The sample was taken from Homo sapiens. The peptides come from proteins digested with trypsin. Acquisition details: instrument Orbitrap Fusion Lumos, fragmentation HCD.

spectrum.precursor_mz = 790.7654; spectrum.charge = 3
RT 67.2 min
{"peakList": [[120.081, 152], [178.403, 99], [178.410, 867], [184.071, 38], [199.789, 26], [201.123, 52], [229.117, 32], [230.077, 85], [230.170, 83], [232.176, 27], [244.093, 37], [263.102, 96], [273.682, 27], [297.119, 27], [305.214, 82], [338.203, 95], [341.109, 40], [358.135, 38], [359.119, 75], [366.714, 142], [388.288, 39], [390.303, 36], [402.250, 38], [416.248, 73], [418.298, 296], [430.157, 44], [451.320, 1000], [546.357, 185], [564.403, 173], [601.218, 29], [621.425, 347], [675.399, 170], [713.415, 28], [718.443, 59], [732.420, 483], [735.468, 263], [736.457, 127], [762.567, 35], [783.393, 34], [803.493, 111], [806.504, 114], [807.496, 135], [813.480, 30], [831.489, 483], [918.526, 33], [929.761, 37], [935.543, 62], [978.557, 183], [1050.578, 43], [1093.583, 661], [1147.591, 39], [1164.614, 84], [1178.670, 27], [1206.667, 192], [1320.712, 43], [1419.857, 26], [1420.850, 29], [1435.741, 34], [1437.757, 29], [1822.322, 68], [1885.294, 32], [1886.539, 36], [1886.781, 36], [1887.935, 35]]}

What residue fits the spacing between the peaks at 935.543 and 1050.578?
The interval measures 115.035 and matches asparagine (N) with deamidation, residue mass 115.027.

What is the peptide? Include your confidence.
[TMTpro]-IQEGVFDINN[Deamidated]EANGIK[TMTpro]
Assignment confidence: 95%
Other possibilities: nothing close

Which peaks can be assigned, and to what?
{"y_1": 451.320, "b_7": 1093.583, "b_4": 732.420, "b_5": 831.489, "y_3": 621.425, "b_1": 418.298, "y_4": 735.468, "b_8": 1206.667, "b_2": 546.357, "b_6": 978.557, "y_2": 564.403, "b_3": 675.399, "immonium F": 120.081, "y_5": 806.504, "a_5": 803.493, "internal FD": 263.102, "internal NN[Deamidated]": 230.077, "y_8": 1164.614, "tag ion": 305.214, "internal NN[Deamidated]E": 359.119, "y_6": 935.543, "y_4-NH3": 718.443, "internal DI-CO": 201.123, "internal NN[Deamidated]EA": 430.157, "y_7": 1050.578, "b_9": 1320.712, "internal NN[Deamidated]E-H2O": 341.109, "y_8-NH3": 1147.591, "a_1": 390.303, "b_10": 1435.741, "y_6-NH3": 918.526, "internal DI": 229.117, "b_5-H2O": 813.480, "a_8": 1178.670}

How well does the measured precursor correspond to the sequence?
The theoretical value, m/z 790.7647, yields a relative error of +0.8 ppm.

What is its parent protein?
Ras-related protein Rab-2A (RAB2A, P61019), residues 171 to 186.

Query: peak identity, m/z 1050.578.
Ion: y_7. m/z: 1050.578. Corresponds to the last 7 residues (NEANGIK), charge 1+.

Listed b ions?
b1, b2, b3, b4, b5, b6, b7, b8, b9 and b10.